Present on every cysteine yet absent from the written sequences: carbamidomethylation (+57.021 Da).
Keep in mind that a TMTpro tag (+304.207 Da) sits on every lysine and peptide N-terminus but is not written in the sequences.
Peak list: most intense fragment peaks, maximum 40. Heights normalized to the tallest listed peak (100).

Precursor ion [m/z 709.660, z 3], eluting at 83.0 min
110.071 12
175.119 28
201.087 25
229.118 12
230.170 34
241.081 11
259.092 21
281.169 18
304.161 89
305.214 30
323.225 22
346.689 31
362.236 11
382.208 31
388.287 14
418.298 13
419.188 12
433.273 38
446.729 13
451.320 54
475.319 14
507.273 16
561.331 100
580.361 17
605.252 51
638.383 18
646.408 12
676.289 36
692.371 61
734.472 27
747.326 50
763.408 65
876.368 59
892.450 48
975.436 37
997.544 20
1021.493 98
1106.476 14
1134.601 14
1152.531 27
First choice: QQMAEEMVEAAGEDER (99%)
PTMs: only the fixed ones
Molecular formula: C79[13C]7H140N22[15N]2O34S2
Calculated mass: 2125.9581 Da
Intensity explained: 70%
Protein: Splicing factor 3B subunit 3 (Sf3b3, Q921M3)
Position in protein: 817-832
Species: Mus musculus
Neutral mass: 2125.958 Da
Residues the ladder does not order: G12-E13
Ion assignments: 561.331 is b2 | 1021.493 is b6 | 304.161 is y2 | 763.408 is b4 | 692.371 is b3 | 876.368 is y8 | 605.252 is y5 | 747.326 is y7 | 892.450 is b5 | 433.273 is b1 | 975.436 is y9 | 676.289 is y6 | 305.214 is intact tag | 175.119 is y1 | 1152.531 is b7 | 201.087 is int(AE) | 259.092 is int(EE) | 1106.476 is y10 | 229.118 is int(VE) | 419.188 is y3 | 241.081 is int(EE-H2O)

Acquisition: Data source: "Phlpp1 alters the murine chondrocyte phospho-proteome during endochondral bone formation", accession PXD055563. The sample was taken from Mus musculus. The sample: material: chondrocytes; extract: total protein (unenriched); fraction: 04. Enzymatic digestion was performed using trypsin. The peptides were measured on Orbitrap Fusion Lumos.